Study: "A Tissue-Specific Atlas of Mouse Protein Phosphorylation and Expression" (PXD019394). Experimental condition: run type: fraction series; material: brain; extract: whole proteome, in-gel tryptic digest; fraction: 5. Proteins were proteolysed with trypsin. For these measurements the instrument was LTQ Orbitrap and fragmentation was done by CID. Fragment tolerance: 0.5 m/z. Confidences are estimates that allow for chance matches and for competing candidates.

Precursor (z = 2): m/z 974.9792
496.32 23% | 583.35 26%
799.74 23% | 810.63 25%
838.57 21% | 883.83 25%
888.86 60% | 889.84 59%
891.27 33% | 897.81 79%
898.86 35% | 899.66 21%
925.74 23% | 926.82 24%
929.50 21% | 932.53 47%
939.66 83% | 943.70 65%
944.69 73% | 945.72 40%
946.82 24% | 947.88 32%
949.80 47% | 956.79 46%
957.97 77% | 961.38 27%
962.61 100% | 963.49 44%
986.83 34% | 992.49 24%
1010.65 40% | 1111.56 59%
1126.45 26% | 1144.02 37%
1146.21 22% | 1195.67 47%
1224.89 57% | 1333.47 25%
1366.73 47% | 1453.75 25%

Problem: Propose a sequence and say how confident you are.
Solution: EYWFVLTAENLSWYK (confidence 99%)

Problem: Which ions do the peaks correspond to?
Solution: 939.66 -> y7, 1111.56 -> y9, 1224.89 -> y10, 1366.73 -> b11, 1010.65 -> y8, 583.35 -> y4, 810.63 -> y6, 1453.75 -> b12, 992.49 -> b8-H2O or y8-H2O, 496.32 -> y3, 838.57 -> b6

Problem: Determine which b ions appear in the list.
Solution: b6, b11 and b12.